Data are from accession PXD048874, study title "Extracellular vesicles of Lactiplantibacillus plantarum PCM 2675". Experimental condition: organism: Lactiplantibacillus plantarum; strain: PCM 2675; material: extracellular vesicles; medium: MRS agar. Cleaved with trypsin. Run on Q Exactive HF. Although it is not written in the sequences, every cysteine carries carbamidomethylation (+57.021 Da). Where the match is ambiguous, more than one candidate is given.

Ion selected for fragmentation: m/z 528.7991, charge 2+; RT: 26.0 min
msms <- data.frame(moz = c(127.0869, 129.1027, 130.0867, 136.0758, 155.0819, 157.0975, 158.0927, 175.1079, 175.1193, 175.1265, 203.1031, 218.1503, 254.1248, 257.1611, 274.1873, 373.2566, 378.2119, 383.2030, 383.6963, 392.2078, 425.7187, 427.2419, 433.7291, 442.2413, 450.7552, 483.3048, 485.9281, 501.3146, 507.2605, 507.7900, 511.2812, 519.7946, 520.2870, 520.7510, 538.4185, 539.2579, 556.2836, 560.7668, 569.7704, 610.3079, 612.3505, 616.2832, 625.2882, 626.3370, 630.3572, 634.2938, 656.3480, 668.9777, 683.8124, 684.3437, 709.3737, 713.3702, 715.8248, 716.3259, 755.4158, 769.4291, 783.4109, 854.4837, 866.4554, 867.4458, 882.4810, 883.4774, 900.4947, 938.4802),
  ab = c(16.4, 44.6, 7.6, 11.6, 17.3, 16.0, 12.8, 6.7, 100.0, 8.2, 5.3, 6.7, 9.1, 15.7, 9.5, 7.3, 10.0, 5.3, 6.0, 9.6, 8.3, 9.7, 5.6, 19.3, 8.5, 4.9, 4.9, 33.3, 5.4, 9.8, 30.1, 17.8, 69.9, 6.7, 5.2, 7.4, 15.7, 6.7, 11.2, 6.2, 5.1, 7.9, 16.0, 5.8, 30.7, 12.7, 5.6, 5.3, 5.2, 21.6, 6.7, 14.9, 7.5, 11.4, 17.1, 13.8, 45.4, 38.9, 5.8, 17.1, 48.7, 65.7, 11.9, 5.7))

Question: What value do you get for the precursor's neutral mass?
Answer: M = (m/z − 1.00728) × 2 = 1055.584 Da.

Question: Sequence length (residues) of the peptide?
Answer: It contains 9 residues.

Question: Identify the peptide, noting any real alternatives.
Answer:
#1 GVNREQVVR (confidence 0.99)

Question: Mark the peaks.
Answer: 129.10: a2+, 157.10: b2+, 158.09: y1-NH3+, 175.12: y1+, 257.16: y2-NH3+, 274.19: y2+, 373.26: y3+, 383.20: b7-H2O++, 383.70: b7-NH3++, 392.21: b7++, 427.24: b4+, 442.24: y7-NH3++, 450.76: y7++, 483.30: y4-H2O+, 501.31: y4+, 519.79: precursor-H2O++, 520.29: precursor-NH3++, 539.26: b5-NH3+, 556.28: b5+, 612.35: y5-H2O+, 630.36: y5+, 656.35: a6+, 684.34: b6+, 755.42: a7+, 769.43: y6-NH3+, 783.41: b7+, 854.48: a8+, 882.48: b8+, 883.48: y7-NH3+, 900.49: y7+

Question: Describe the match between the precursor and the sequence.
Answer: The m/z should be 528.7991 in theory, so the error is +0.1 ppm.